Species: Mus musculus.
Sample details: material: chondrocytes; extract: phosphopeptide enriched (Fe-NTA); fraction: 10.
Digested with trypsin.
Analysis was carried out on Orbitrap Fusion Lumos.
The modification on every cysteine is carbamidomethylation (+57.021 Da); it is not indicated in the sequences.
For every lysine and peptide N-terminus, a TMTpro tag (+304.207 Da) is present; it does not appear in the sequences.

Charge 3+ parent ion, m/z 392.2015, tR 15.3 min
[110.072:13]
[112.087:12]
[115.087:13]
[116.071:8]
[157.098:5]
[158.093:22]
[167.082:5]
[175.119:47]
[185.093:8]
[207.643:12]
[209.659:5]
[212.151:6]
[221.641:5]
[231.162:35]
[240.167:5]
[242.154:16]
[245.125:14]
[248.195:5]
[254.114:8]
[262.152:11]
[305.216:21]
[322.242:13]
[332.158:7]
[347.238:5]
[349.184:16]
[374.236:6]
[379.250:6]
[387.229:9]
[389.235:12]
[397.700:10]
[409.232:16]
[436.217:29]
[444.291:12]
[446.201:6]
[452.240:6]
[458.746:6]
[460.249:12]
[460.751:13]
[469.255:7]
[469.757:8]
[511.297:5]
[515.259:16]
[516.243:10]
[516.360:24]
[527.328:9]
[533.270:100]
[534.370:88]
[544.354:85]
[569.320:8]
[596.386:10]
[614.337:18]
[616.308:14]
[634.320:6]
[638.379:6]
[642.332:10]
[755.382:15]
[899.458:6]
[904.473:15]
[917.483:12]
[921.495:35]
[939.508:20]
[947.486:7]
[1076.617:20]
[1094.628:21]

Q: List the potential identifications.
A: RT[Phospho]PSSSR (99%)

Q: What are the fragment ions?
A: {"imm. R-NH3": 112.087, "int(PS-CO)": 157.098, "y1-NH3": 158.093, "int(PS-H2O)": 167.082, "y1": 175.119, "int(PS)": 185.093, "b1++": 231.162, "y2-NH3": 245.125, "y2": 262.152, "tag ion": 305.216, "y3-NH3": 332.158, "y3": 349.184, "y4": 436.217, "y5-H2O": 515.259, "y5-NH3": 516.243, "y5": 533.270, "b2-H3PO4": 544.354, "a2": 614.337, "y6-H3PO4": 616.308, "b2": 642.332}